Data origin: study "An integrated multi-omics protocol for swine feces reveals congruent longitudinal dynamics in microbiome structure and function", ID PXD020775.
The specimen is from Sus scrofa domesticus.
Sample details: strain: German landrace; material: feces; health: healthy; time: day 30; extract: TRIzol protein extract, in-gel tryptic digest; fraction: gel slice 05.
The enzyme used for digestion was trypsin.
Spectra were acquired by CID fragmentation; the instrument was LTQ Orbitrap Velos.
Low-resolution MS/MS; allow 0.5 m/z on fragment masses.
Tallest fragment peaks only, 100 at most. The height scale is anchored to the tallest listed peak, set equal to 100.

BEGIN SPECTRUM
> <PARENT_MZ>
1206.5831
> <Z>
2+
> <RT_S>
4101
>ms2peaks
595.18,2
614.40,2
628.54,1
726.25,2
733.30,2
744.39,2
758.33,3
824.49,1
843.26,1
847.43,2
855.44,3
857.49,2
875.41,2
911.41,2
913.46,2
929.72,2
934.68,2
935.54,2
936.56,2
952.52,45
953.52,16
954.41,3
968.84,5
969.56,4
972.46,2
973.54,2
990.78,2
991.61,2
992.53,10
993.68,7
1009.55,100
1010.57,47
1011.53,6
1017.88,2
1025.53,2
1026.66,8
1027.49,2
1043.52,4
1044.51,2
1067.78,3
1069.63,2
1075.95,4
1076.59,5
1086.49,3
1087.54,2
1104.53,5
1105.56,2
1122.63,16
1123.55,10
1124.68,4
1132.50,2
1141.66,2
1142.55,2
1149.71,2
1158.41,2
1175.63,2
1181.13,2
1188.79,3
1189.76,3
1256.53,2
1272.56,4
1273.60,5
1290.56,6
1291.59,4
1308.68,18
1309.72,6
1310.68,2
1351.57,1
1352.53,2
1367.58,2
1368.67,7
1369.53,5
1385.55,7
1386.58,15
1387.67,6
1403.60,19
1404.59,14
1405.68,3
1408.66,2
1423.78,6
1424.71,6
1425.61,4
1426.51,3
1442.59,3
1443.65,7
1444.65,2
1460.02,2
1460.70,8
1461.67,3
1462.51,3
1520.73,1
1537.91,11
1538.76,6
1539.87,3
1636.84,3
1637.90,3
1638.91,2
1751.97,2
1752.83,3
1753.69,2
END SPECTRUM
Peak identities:
- 855.44: y8
- 952.52: y9
- 1009.55: y10
- 1122.63: y11
- 1308.68: y12
- 1423.78: y13
- 1537.91: y14
- 1751.97: y16
- 1026.66: y19++
- 1149.71: y21++
- 875.41: b8
- 1104.53: b10
- 1290.56: b11
- 1403.60: b12
- 1460.70: b13
- 935.54: y9-NH3
- 991.61: y10-H2O
- 992.53: y10-NH3
- 972.46: b9-NH3
- 1086.49: b10-H2O
- 1272.56: b11-H2O
- 1273.60: b11-NH3
- 1385.55: b12-H2O
- 1386.58: b12-NH3
- 1442.59: b13-H2O
- 1443.65: b13-NH3
- 936.56: y9-NH3 iso1
- 953.52: y9 iso1
- 993.68: y10-NH3 iso1
- 1010.57: y10 iso1
- 1123.55: y11 iso1
- 1309.72: y12 iso1
- 1387.67: b12-NH3 iso1
- 1404.59: b12 iso1
- 1424.71: y13 iso1
- 1444.65: b13-NH3 iso1
- 1461.67: b13 iso1
- 1538.76: y14 iso1
- 1752.83: y16 iso1
Assignment: NFVN(+0.98)GQDVNDWIGPPNNNGVIK
Confidence: high
Could also be: NFVNGQ(+0.98)DVNDWIGPPNNNGVIK (very low)
Localization is not certain.
Molecular formula: C106H158N30O35
Calculated mass: 2411.1506 Da
Measured neutral mass: 2411.152 Da